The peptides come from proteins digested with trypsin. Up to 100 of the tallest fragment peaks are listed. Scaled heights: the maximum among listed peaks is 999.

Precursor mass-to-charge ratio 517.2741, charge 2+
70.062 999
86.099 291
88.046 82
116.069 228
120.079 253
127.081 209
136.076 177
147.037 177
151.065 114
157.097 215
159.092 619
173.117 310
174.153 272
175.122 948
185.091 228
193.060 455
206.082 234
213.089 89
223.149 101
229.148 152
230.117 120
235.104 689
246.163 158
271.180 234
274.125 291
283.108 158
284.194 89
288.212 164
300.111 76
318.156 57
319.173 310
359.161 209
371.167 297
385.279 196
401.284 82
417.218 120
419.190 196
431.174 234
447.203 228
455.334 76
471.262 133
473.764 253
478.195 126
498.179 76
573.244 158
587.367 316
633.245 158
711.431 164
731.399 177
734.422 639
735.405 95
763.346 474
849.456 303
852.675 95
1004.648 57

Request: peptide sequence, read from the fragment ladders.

Converting the precursor at m/z 517.2741 (2+) to neutral mass gives 1032.534 Da.

The y ladder begins at 19.018 (water plus a proton) and is read from the C-terminus:
y1 175.122: +156.104 = R
y2 288.212: +113.090 = L/I
y3 401.284: +113.072 = L/I
y4 587.367: +186.083 = W
y5 734.422: +147.055 = F
y6 849.456: +115.034 = D
From the last y ion up to MH+: 184.08 = a gap that could be P + S

b ladder, read from the N-terminal end, beginning with a proton (1.007):
b2 185.091: +184.084 = a gap that could be P + S
b3 300.111: +115.020 = D
b5 633.245: +333.134 = a gap that could be F + W, or M(+15.99) + W
Final b -> MH+ less water: 382.29 = residues left unassigned

Sequence with mass gaps: [gap 184.084]DFWLLR. I and L are not distinguished.

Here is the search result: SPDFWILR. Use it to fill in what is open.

- SP: calculated 184.085, observed 184.084
The peptide's calculated mass is 1032.539 Da.

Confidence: 99%
Peak annotations: immonium P (70.06); y1 (175.12); y5 (734.42); immonium W (159.09); y4 (587.37); y6 (849.46); immonium F (120.08); y7²⁺ (473.76); y2-NH3 (271.18); b2 (185.09); b4 (447.20); a2 (157.10); a4 (419.19); y2 (288.21); b5 (633.25); PD internal (213.09); y3 (401.28); b3 (300.11)